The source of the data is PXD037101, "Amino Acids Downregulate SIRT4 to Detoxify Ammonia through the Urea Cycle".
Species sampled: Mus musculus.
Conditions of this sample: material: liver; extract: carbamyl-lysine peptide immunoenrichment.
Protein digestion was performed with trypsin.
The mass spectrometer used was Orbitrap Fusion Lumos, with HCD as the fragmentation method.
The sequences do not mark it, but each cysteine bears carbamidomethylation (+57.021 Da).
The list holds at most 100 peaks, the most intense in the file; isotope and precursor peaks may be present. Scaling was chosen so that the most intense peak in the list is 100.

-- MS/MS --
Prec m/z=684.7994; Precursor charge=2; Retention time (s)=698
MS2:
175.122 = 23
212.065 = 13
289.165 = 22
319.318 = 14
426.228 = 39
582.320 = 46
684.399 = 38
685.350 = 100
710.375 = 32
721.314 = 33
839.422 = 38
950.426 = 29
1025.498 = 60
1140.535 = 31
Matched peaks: y9 at 1025.498, y5 at 582.320, y3 at 426.228, y7 at 839.422, y6 at 710.375, y10 at 1140.535, y1 at 175.122, y2 at 289.165, b2-17 at 212.065
Rank 1: NNDGEEQGVHNR
Conf.: 99%
Formula: C52H81N21O23 | Mass error: +2.1 ppm | Protein: Golgi integral membrane protein 4 (Golim4, Q8BXA1) | Protein positions: 612-623 | Taxon: Mus musculus | Stretches of unproven order: G4-E5, G8-V9